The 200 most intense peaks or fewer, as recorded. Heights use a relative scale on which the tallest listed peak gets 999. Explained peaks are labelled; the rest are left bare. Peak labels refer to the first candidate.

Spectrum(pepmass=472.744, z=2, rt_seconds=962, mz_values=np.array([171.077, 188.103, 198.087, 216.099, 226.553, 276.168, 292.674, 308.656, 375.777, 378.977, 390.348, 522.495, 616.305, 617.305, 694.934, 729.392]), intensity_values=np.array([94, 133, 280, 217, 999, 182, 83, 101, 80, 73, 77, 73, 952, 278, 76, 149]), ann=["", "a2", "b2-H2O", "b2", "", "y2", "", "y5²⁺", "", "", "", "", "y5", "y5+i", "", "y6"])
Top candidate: NTIPNETR
Match probability: 90%
Elemental formula: C38H65N13O15 | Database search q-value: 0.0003 | From protein: Serine hydroxymethyltransferase (glyA, A0A1M7SDR7) | Residues: 343-350 | Species: Fervidobacterium gondwanense

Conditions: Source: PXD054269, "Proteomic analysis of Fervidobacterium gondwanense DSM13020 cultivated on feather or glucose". The analysed material came from Fervidobacterium gondwanense DSM 13020. Protease for the digest: trypsin. The measurements were made on Orbitrap Exploris 480.